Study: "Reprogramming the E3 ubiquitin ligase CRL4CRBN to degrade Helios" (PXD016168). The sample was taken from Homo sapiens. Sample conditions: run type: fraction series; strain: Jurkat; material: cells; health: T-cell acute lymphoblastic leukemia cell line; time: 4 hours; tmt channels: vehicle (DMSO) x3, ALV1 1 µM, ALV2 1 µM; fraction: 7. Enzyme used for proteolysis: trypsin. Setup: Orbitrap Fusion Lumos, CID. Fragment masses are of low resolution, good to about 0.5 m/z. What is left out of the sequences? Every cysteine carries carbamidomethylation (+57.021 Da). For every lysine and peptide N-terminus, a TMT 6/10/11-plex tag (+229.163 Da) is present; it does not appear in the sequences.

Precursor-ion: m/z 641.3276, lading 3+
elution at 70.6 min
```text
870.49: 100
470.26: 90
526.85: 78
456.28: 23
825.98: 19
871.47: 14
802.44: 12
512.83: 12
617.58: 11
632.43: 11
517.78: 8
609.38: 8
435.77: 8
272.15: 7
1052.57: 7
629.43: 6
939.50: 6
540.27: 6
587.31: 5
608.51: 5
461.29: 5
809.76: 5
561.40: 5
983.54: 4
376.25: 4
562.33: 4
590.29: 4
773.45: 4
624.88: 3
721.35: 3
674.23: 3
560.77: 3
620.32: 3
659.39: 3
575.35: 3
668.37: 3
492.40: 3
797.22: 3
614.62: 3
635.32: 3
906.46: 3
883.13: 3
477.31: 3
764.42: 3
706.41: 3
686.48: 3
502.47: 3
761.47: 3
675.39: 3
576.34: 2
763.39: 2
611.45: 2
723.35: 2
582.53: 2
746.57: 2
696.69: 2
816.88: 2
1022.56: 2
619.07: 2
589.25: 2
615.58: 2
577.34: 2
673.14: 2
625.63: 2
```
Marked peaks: 272.15 y_2, 587.31 y_5, 686.48 y_6, 773.45 y_7, 870.49 y_8, 435.77 y_8^2, 983.54 y_9, 492.40 y_9^2, 723.35 y_13^2, 477.31 b_2, 590.29 b_3, 802.44 b_5, 939.50 b_6, 470.26 b_6^2, 1052.57 b_7, 526.85 b_7^2, 575.35 b_8^2, 761.47 b_12^2, 825.98 b_13^2, 609.38 y_11-H2O^2, 517.78 b_7-H2O^2, 871.47 y_8 13C
Best hit: CSLPDHLPSVGEEPR (secure)
Monoisotopic mass: 1920.9567 Da; Explained intensity: 69%; Bond coverage: 10 of 14; Protein: Choline/ethanolamine kinase (CHKB, Q9Y259); Location: 85-99; Organism: Homo sapiens; Observed mass: 1920.961 Da; Order taken from the database: C1-S2, P4-D5, G11-E12, P14-R15